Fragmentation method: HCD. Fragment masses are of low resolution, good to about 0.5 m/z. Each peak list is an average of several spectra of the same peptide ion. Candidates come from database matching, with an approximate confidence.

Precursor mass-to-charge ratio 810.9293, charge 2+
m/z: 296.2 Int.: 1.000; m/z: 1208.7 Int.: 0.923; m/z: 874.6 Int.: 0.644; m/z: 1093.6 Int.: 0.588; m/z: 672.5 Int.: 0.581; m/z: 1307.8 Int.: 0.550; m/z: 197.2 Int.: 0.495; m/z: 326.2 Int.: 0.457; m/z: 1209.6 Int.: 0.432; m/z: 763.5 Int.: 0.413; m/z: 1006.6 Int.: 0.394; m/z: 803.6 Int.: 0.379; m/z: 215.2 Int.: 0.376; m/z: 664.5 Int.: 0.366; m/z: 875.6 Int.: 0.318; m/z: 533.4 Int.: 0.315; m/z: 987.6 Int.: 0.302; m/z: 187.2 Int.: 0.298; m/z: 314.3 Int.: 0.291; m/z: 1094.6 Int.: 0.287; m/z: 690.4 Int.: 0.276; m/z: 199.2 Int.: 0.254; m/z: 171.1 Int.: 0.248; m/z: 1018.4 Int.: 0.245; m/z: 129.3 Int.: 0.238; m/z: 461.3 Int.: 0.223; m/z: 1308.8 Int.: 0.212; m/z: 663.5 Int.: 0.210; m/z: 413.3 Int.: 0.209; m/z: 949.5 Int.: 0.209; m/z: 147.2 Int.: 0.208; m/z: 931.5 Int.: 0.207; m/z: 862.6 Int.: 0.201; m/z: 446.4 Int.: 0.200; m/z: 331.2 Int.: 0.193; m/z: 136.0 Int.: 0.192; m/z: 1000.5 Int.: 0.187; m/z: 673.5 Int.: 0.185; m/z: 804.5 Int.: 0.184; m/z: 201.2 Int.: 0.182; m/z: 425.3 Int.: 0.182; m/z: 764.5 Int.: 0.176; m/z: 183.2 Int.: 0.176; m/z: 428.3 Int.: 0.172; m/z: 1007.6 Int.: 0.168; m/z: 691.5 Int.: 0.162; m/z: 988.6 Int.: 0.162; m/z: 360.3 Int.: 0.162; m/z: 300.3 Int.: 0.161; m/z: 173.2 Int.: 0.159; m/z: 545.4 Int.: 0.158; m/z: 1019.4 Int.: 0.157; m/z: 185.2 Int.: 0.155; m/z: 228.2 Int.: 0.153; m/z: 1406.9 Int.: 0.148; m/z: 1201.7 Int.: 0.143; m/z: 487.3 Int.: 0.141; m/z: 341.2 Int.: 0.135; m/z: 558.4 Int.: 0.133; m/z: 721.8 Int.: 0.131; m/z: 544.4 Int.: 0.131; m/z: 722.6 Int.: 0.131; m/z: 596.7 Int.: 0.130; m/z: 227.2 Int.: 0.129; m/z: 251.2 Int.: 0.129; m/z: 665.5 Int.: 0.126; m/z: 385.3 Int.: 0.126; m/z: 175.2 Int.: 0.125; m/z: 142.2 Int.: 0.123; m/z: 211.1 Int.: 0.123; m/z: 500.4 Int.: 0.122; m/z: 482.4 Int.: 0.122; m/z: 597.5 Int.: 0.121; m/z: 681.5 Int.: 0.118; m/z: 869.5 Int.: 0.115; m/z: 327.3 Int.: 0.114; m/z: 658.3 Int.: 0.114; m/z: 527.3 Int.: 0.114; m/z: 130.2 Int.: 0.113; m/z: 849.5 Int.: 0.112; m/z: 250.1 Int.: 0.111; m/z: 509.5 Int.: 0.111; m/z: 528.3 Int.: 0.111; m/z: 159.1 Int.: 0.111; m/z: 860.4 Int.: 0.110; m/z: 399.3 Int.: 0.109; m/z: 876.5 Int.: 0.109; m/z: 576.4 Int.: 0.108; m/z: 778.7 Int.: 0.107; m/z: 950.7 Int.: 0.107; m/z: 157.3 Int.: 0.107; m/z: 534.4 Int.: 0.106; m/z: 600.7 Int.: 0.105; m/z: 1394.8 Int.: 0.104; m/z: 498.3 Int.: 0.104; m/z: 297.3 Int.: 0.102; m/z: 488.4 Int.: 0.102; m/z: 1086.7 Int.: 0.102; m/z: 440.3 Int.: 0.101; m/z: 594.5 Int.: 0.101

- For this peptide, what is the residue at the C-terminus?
  Lysine [K].

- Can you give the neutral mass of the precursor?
  1619.844 Da, from (m/z − 1.00728) × 2.

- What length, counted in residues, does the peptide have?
  Peptide length = 16 residues.

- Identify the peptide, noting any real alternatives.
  {"LTVVDSGSVVMSDLAK": 0.99}

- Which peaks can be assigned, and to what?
  y1 at 147.2, a2 at 187.2, b2-H2O at 197.2, y2-NH3 at 201.2, b2 at 215.2, b3-H2O at 296.2, b3 at 314.3, y3 at 331.2, a4 at 385.3, b4 at 413.3, y4-H2O at 428.3, y4 at 446.4, a5 at 500.4, y5 at 533.4, y5 M+1 at 534.4, y6 at 664.5, y6 M+1 at 665.5, b7 at 672.5, b7 M+1 at 673.5, y7 at 763.5, y7 M+1 at 764.5, y8 at 862.6, y9 at 949.5, y9 M+1 at 950.7, y10 at 1006.6, y10 M+1 at 1007.6, y11 at 1093.6, y11 M+1 at 1094.6, y12 at 1208.7, y12 M+1 at 1209.6, y13 at 1307.8, y13 M+1 at 1308.8, y14 at 1406.9

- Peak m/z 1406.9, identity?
  The ion observed at m/z 1406.9 is y14. It represents the last 14 residues (VVDSGSVVMSDLAK), charge 1+.

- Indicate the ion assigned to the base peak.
  The peak at m/z 296.2 is the ion b3-H2O, which here means the first 3 residues (LTV), charge 1+ after loss of water.